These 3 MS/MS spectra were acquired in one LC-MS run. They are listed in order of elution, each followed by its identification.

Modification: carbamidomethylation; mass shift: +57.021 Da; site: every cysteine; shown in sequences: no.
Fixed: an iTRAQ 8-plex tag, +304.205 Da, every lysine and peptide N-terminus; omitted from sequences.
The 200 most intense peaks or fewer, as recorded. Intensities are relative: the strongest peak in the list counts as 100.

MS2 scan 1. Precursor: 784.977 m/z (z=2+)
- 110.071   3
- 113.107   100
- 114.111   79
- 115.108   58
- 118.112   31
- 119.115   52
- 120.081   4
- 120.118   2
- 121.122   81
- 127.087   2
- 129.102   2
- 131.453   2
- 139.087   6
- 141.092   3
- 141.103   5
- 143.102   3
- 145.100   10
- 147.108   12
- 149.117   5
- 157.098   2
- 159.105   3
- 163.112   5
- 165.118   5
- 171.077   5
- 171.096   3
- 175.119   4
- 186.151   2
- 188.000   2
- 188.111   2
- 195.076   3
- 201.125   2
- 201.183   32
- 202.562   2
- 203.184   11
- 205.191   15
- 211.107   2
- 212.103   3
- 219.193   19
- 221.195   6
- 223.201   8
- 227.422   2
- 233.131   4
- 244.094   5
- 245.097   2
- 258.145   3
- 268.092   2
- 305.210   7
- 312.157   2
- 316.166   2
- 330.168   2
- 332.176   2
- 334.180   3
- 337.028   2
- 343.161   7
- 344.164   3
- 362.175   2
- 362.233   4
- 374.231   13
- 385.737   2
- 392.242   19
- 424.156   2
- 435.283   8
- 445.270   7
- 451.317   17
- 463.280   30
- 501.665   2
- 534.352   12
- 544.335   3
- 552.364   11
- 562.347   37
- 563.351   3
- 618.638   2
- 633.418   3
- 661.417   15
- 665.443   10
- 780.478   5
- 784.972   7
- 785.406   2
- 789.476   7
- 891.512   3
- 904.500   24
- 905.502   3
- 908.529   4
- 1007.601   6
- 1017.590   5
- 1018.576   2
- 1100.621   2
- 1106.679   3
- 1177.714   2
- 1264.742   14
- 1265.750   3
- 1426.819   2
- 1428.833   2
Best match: SAVVQDITK - very high
Chemical formula: C55[13C]14H121N17[15N]2O21
Backbone bonds with an ion: 8 of 8
Residues whose order the peaks leave open: none
Assigned peaks:
- tag reporter, 113.107
- tag reporter, 114.111
- tag reporter, 115.108
- tag reporter, 118.112
- tag reporter, 119.115
- tag reporter, 120.118
- tag reporter, 121.122
- internal-QD, 244.094
- internal-QD 13C, 245.097
- cleaved tag, 305.210
- internal-VQD, 343.161
- internal-VQD 13C, 344.164
- b1, 392.242
- a2, 435.283
- b2-H2O, 445.270
- y1, 451.317
- b2, 463.280
- a3, 534.352
- b3-H2O, 544.335
- y2, 552.364
- b3, 562.347
- b3 13C, 563.351
- a4, 633.418
- b4, 661.417
- y3, 665.443
- y4, 780.478
- prec++, 784.972
- b5, 789.476
- y5-NH3, 891.512
- b6, 904.500
- b6 13C, 905.502
- y5, 908.529
- y6, 1007.601
- b7, 1017.590
- b8-H2O, 1100.621
- y7, 1106.679
- y8, 1177.714

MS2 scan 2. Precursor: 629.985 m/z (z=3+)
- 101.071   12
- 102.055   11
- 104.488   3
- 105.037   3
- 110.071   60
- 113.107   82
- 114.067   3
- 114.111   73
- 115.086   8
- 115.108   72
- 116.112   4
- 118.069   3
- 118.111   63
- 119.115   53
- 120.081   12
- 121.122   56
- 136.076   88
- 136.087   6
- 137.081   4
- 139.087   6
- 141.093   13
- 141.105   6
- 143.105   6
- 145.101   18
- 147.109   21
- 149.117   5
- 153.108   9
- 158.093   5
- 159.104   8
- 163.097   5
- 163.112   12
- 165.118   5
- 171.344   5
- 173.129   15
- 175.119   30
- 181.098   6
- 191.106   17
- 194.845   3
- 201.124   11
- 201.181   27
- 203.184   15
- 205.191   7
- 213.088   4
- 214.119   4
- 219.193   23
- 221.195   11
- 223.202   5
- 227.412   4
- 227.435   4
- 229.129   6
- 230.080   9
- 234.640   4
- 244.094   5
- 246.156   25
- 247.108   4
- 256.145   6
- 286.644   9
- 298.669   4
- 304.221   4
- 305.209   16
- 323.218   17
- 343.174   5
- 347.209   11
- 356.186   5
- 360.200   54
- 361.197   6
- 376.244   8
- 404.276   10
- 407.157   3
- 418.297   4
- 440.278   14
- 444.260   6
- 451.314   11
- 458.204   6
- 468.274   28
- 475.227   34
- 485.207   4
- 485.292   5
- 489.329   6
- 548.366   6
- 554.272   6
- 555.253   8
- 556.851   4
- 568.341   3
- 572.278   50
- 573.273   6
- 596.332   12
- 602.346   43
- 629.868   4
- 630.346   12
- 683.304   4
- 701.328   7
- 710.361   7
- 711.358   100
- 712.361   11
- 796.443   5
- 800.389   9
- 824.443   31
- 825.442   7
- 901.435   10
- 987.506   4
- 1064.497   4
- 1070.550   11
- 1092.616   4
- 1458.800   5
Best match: YQDLYTVEPN(deam)NAR - very high
Chemical formula: C76[13C]7H126N21[15N]O28
Backbone bonds with an ion: 12 of 12
Residues whose order the peaks leave open: none
Assigned peaks:
- Imm-Q, 101.071
- Imm-E, 102.055
- tag reporter, 113.107
- tag reporter, 114.111
- tag reporter, 115.108
- tag reporter, 116.112
- tag reporter, 118.111
- tag reporter, 119.115
- tag reporter, 121.122
- Imm-Y, 136.076
- Imm-Y 13C, 137.081
- y1-NH3, 158.093
- internal-TV-CO, 173.129
- y1, 175.119
- internal-TV, 201.124
- internal-PN(deam), 213.088
- y2-NH3, 229.129
- internal-QD, 244.094
- y2, 246.156
- y5++, 286.644
- cleaved tag, 305.209
- y3-NH3, 343.174
- y3, 360.200
- a1, 440.278
- y4-NH3, 458.204
- b1, 468.274
- y4, 475.227
- y5-NH3, 555.253
- a2, 568.341
- y5, 572.278
- b2, 596.332
- y6-H2O, 683.304
- y6, 701.328
- b3, 711.358
- b3 13C, 712.361
- y7, 800.389
- b4, 824.443
- b4 13C, 825.442
- y8, 901.435
- b5, 987.506
- y9, 1064.497
- b6-H2O, 1070.550

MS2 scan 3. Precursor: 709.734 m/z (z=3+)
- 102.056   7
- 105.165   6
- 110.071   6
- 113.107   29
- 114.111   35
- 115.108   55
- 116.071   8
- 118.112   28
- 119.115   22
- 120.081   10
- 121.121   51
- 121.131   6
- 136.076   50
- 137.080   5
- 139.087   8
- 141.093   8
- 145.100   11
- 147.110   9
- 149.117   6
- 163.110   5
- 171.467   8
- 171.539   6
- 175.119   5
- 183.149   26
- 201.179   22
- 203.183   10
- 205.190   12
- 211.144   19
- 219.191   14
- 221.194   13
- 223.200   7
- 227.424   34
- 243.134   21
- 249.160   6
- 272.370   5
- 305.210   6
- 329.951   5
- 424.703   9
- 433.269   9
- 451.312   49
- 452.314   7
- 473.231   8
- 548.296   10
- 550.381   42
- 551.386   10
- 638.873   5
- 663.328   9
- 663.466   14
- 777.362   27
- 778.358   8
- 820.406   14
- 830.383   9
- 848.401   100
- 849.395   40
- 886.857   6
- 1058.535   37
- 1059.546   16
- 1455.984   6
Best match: QDDGGAPILEYIVK as its M+1 isotope - very high
Chemical formula: C82[13C]14H156N22[15N]2O29
Backbone bonds with an ion: 9 of 13
Residues whose order the peaks leave open: P7-I8, L9-Y11
Assigned peaks:
- Imm-E, 102.056
- tag reporter, 113.107
- tag reporter, 114.111
- tag reporter, 115.108
- tag reporter, 118.112
- tag reporter, 119.115
- tag reporter, 121.121
- Imm-Y, 136.076
- Imm-Y 13C, 137.080
- internal-PI-CO, 183.149
- internal-PI, 211.144
- internal-LE, 243.134
- cleaved tag, 305.210
- b1, 433.269
- y1, 451.312
- y1 13C, 452.314
- b2, 548.296
- y2, 550.381
- y2 13C, 551.386
- b3, 663.328
- y3, 663.466
- b5, 777.362
- a6, 820.406
- b6-H2O, 830.383
- b6, 848.401
- b8, 1058.535
- b8 13C, 1059.546

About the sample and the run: Source organism: Capra hircus. Recorded for this sample: strain: Anhui white goat; material: ovary; itraq mix: prepubertal and pubertal ovaries. The digest was prepared with trypsin. Data were collected on Q Exactive HF.